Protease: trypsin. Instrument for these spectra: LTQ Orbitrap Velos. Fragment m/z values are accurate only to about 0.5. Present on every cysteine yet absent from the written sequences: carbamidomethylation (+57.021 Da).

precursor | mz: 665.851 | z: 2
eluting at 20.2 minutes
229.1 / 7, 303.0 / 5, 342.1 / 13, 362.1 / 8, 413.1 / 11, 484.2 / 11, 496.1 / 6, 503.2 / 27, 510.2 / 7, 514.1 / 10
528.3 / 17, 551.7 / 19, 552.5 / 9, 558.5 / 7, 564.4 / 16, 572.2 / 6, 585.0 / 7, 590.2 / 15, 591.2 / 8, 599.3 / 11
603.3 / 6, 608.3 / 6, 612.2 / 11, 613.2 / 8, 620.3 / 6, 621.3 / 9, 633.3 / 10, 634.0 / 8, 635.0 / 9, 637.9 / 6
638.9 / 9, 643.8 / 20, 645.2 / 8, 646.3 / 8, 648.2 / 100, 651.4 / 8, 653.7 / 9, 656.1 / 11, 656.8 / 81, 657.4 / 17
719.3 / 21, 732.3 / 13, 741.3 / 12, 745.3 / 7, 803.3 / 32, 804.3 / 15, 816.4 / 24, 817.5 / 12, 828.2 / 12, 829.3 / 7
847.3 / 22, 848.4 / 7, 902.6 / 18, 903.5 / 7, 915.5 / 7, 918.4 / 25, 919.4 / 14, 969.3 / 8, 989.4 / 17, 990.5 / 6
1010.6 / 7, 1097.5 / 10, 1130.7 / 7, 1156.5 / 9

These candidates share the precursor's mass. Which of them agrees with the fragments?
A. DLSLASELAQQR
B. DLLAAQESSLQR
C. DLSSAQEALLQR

DLLAAQESSLQR, labeled B. Series b and y, matched ions: 7 for A, 18 for B and 6 for C.

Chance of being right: 99%
Marked peaks:
ion	m/z
b2	229.1
y2	303.0
b3	342.1
b4	413.1
b5	484.2
y4	503.2
y10(2+)	551.7
y5-H2O	572.2
y5	590.2
y11(2+)	608.3
b6	612.2
parent-H2O(2+)	656.8
y6	719.3
b7	741.3
y7	847.3
y7 M+1	848.4
b9	915.5
y8	918.4
y8 M+1	919.4
y9	989.4
y9 M+1	990.5
b11	1156.5